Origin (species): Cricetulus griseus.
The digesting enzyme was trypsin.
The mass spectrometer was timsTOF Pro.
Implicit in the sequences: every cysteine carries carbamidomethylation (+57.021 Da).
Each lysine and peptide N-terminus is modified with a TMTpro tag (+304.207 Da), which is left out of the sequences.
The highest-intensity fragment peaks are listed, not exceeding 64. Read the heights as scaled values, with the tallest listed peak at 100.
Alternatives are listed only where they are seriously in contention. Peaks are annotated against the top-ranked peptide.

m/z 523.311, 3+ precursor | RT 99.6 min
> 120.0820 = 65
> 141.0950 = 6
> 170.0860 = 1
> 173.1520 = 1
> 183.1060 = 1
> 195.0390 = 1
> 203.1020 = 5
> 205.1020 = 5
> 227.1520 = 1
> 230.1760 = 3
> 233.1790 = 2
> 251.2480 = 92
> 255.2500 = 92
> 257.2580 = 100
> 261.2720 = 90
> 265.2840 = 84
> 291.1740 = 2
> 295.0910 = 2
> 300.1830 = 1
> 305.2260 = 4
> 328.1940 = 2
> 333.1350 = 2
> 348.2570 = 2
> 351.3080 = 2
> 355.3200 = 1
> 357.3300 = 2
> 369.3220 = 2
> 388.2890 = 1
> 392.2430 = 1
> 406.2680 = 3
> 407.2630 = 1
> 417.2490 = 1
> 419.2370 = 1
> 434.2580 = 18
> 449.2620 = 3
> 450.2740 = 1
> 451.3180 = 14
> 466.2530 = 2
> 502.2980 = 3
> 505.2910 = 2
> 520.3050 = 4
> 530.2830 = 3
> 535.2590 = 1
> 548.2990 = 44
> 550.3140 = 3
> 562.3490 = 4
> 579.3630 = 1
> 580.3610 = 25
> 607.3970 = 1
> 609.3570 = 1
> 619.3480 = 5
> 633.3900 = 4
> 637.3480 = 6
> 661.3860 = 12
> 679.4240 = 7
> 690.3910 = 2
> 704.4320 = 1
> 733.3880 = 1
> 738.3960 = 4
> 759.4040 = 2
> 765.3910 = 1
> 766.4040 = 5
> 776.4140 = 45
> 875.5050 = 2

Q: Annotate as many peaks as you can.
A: 451.32: y1 +K, 580.36: y2 +E, 679.42: y3 +V, 434.26: b1 +E, 548.30: b2 +N, 661.39: b3 +L, 776.41: b4 +D, 562.35: y2-H2O, 502.30: y6-NH3 2+, 530.28: b2-H2O, 406.27: a1, 520.31: a2, 633.39: a3

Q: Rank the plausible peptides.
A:
#1 ENLDLVEK (99%)

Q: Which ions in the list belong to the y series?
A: y1, y2 and y3.

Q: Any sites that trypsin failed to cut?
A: It has none.

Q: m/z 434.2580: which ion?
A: m/z 434.2580 represents b1, namely the first residue (E), charge 1+.